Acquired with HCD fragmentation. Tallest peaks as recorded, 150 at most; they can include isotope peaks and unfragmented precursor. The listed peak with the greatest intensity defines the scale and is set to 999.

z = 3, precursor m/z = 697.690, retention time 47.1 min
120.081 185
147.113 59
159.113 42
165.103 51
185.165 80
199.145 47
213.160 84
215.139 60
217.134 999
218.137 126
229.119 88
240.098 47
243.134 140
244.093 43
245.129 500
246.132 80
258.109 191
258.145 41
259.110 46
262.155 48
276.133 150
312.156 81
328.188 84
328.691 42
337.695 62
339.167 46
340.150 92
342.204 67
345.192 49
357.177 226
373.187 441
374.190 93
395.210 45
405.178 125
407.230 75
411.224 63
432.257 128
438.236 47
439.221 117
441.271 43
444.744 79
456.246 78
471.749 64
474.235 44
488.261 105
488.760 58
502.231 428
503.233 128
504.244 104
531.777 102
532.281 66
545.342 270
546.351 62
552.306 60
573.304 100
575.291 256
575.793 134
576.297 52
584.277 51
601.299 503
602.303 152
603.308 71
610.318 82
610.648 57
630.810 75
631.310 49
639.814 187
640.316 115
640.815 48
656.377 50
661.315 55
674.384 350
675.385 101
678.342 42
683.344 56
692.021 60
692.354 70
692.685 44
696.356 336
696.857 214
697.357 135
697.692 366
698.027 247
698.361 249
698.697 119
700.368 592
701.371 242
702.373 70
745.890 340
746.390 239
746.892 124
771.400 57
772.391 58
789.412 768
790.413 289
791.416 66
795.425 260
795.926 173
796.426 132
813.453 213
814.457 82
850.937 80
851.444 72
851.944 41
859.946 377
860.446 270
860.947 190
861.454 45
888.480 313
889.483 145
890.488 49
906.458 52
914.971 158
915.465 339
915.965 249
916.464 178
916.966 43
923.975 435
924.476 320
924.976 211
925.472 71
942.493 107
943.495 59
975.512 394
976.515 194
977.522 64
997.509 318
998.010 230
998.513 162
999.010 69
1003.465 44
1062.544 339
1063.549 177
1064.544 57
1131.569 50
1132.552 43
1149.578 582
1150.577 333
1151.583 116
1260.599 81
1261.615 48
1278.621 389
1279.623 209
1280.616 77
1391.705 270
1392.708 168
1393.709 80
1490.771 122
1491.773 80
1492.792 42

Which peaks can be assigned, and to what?
- 147.11: y1 +K
- 432.26: y3 +RE
- 545.34: y4 +L
- 674.38: y5 +E
- 337.70: y5^2
- 789.41: y6 +D
- 395.21: y6^2
- 888.48: y7 +V
- 444.74: y7^2
- 975.51: y8 +S
- 488.26: y8^2
- 1062.54: y9 +S
- 531.78: y9^2
- 1149.58: y10 +S
- 575.29: y10^2
- 1278.62: y11 +E
- 639.81: y11^2
- 1391.71: y12 +L
- 1490.77: y13 +V
- 745.89: y13^2
- 795.43: y14^2 +V
- 859.95: y15^2 +E
- 923.98: y16^2 +Q
- 997.51: y17^2 +F
- 245.13: b2 +PF
- 373.19: b3 +Q
- 502.23: b4 +E
- 601.30: b5 +V
- 700.37: b6 +V
- 813.45: b7 +L
- 942.49: b8 +E
- 258.15: y2-H2O
- 656.38: y5-H2O
- 771.40: y6-H2O
- 772.39: y6-NH3
- 1131.57: y10-H2O
- 1132.55: y10-NH3
- 1260.60: y11-H2O
- 630.81: y11-H2O^2
- 850.94: y15-H2O^2
- 914.97: y16-H2O^2
- 915.47: y16-NH3^2
- 584.28: b5-NH3
- 683.34: b6-NH3
- 217.13: a2
- 345.19: a3
- 474.24: a4
- 573.30: a5
- 692.02: precursor-NH3^3
- 697.69: precursor^3
- 185.17: int. VL-CO
- 199.15: int. VV
- 213.16: int. VL
- 215.14: int. LE-CO
- 229.12: int. EV
- 240.10: int. QE-H2O
- 243.13: int. LE
- 258.11: int. QE
- 276.13: int. FQ
- 328.19: int. EVV
- 339.17: int. QEV-H2O
- 342.20: int. VLE
- 357.18: int. QEV
- 405.18: int. FQE
- 441.27: int. EVVL
- 456.25: int. QEVV
- 504.24: int. FQEV
- 120.08: Imm-F
- 218.14: a2 M+1
- 246.13: b2 M+1
- 259.11: int. QE M+1
- 374.19: b3 M+1
- 488.76: y8^2 M+1
- 503.23: b4 M+1
- 532.28: y9^2 M+1
- 575.79: y10^2 M+1
- 576.30: y10^2 M+2
- 602.30: b5 M+1
- 603.31: b5 M+2
- 631.31: y11-H2O^2 M+1
- 640.32: y11^2 M+1
- 640.82: y11^2 M+2
- 675.39: y5 M+1
- 692.35: precursor-NH3^3 M+1
- 692.69: precursor-NH3^3 M+2
- 698.03: precursor^3 M+1
- 698.36: precursor^3 M+2
- 698.70: precursor^3 M+3
- 701.37: b6 M+1
- 702.37: b6 M+2
- 746.39: y13^2 M+1
- 746.89: y13^2 M+2
- 790.41: y6 M+1
- 791.42: y6 M+2
- 795.93: y14^2 M+1
- 796.43: y14^2 M+2
- 814.46: b7 M+1
- 851.44: y15-H2O^2 M+1
- 851.94: y15-H2O^2 M+2
- 860.45: y15^2 M+1
- 860.95: y15^2 M+2
- 861.45: y15^2 M+3
- 889.48: y7 M+1
- 890.49: y7 M+2
- 915.97: y16-NH3^2 M+1
- 916.46: y16-NH3^2 M+2
- 916.97: y16-NH3^2 M+3
- 924.48: y16^2 M+1
- 924.98: y16^2 M+2
- 925.47: y16^2 M+3
- 943.50: b8 M+1
- 976.52: y8 M+1
- 977.52: y8 M+2
- 998.01: y17^2 M+1
- 998.51: y17^2 M+2
- 999.01: y17^2 M+3
- 1063.55: y9 M+1
- 1064.54: y9 M+2
- 1150.58: y10 M+1
- 1151.58: y10 M+2
- 1279.62: y11 M+1
- 1280.62: y11 M+2
- 1392.71: y12 M+1
- 1393.71: y12 M+2
- 1491.77: y13 M+1

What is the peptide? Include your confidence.
PFQEVVLESSSVDELREK
Probability: 0.99

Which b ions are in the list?
b2, b3, b4, b5, b6, b7 and b8.

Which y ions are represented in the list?
y1, y3, y4, y5, y6, y7, y8, y9, y10, y11, y12, y13, y14, y15, y16 and y17.

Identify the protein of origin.
Ubiquitin carboxyl-terminal hydrolase 47 (USP47, Q96K76), residues 1241 to 1258.

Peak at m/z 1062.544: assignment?
m/z 1062.544, ion y9, the last 9 residues (SSVDELREK), charge 1+.